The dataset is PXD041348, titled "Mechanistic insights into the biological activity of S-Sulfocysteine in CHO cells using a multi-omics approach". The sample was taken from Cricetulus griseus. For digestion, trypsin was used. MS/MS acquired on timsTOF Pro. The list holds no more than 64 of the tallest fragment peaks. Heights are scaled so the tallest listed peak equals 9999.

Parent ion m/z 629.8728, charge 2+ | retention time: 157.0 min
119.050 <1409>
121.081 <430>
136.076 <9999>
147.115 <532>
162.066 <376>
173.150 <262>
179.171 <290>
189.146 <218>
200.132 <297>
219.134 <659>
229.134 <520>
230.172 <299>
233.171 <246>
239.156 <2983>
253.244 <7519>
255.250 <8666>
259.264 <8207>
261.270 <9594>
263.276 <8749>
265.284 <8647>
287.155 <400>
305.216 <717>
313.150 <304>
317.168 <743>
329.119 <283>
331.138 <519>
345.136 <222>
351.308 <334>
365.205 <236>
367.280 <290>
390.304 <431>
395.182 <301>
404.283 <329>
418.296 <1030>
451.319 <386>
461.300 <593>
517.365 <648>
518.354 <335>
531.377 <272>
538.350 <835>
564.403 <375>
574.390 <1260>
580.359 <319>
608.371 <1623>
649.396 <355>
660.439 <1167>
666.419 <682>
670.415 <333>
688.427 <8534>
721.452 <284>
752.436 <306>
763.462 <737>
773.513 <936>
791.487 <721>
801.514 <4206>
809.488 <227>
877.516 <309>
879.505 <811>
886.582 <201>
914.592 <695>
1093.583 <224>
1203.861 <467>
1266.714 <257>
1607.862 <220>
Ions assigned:
b1: 418.296
b2: 517.365
b3: 574.390
b4: 688.427
b5: 801.514
b6: 914.592
b4-H2O: 670.415
a1: 390.304
a5: 773.513
Y immonium: 136.076
Possible peptides:
- [TMTpro]-IVGNLLYY [very likely]
Modifications: a TMTpro tag on the N-terminus
Molecular formula: C55[13C]7H96N10[15N]2O15
Theoretical neutral mass: 1257.7294 Da
Share of listed intensity explained: 27%